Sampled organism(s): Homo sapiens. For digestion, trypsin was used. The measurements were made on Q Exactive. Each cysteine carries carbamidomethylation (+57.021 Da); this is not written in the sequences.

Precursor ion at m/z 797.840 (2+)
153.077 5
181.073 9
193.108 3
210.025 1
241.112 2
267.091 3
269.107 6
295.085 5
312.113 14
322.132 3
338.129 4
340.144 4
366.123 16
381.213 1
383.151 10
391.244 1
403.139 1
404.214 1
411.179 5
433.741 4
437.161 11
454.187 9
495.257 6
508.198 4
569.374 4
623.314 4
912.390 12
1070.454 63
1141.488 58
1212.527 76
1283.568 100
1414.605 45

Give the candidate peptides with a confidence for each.
[+43.0058]-HMAAASAECQNYAK [85%]; else another sequence or form [15%]

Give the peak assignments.
m/z 1283.57: y12
m/z 1212.53: y11
m/z 1070.45: y9
m/z 1141.49: y10
m/z 1414.61: y13
m/z 312.11: b2
m/z 912.39: y7
m/z 383.15: b3
m/z 181.07: b1
m/z 454.19: b4
m/z 495.26: y4
m/z 153.08: a1
m/z 623.31: y5
m/z 381.21: y3
m/z 403.14: internal CQN